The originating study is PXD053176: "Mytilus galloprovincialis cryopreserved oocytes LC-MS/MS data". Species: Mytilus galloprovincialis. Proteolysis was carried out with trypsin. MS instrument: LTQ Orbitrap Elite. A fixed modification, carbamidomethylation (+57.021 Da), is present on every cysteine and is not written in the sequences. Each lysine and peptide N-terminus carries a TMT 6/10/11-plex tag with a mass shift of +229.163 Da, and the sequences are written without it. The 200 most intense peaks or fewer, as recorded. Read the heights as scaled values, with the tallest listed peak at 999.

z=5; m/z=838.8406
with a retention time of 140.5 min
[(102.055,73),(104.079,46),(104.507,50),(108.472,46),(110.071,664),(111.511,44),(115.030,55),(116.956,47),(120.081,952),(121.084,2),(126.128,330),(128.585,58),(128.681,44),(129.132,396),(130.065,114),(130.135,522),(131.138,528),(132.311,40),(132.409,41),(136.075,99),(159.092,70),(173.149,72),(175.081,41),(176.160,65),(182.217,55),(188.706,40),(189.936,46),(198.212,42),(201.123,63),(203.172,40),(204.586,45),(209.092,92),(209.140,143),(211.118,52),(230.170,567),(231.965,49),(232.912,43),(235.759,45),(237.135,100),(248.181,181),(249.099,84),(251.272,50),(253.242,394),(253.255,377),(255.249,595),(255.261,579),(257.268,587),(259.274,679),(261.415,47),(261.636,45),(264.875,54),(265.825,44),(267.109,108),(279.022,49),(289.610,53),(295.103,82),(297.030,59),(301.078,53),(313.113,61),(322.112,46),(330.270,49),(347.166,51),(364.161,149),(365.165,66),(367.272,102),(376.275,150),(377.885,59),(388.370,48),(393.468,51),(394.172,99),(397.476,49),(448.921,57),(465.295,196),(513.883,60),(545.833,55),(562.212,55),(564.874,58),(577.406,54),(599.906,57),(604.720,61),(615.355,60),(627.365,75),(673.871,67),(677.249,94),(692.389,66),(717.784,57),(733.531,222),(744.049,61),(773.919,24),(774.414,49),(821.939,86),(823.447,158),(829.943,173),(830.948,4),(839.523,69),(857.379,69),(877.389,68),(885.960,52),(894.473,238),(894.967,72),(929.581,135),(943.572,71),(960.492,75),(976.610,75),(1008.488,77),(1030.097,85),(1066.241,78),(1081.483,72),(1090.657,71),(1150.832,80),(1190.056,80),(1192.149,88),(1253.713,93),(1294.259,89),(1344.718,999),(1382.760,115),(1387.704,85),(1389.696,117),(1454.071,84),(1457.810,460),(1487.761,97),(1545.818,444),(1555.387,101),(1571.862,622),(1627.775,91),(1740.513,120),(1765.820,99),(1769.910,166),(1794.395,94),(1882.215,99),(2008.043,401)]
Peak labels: 376.275 y1; 733.531 y2; 367.272 y2(2+); 976.610 y4; 1090.657 y5; 545.833 y5(2+); 1253.713 y6; 627.365 y6(2+); 1382.760 y7; 1545.818 y8; 2008.043 y12; 929.581 b4; 465.295 b4(2+); 615.355 b6(2+); 1344.718 b7; 1457.810 b8; 1571.862 b9; 829.943 b10(2+); 894.473 b11(2+); 1769.910 b11-18; 885.960 b11-17(2+); 209.140 internal HV-28; 237.135 internal HV; 249.099 internal EH-18; 267.109 internal EH; 364.161 internal PEH; 102.055 immonium E; 110.071 immonium H; 120.081 immonium F; 136.075 immonium Y; 159.092 immonium W; 230.170 whole tag; 126.128 reporter ion; 129.132 reporter ion; 130.135 reporter ion; 131.138 reporter ion; 121.084 immonium F 13C; 365.165 internal PEH 13C; 894.967 b11(2+) 13C
Top hit: NKLDNWDINSEFFTPEHVYEYNQDKK - 0.99
Modifications: only the fixed ones; Theoretical neutral mass: 4189.1568 Da; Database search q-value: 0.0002; Measured neutral mass: 4189.167 Da